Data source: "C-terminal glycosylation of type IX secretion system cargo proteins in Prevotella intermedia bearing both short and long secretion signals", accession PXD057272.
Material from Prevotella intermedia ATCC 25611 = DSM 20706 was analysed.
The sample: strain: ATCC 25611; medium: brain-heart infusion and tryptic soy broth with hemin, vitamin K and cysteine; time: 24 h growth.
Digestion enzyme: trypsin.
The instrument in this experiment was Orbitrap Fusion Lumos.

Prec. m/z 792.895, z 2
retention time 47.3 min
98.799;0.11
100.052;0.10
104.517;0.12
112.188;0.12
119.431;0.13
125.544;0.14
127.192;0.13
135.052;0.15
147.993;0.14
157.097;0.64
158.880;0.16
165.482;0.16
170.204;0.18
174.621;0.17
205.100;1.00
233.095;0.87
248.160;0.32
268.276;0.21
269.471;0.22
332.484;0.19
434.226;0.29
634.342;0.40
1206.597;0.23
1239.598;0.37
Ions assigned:
205.100 a(2)+
233.095 b(2)+
248.160 y(2)+
434.226 y(4)+
634.342 y(6)+
1239.598 y(11)+
Plausible peptides:
- TMIDYDIVSIADTK	0.90
PTMs: none
Formula: C69H113N15O25S
Calculated mass: 1583.7753 Da
Share of listed intensity explained: 50%
Bonds covered: 5 of 13
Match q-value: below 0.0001
Observed mass: 1583.775 Da
Order not shown by the fragments: T1-M2, D4-V8, S9-I10, A11-D12, T13-K14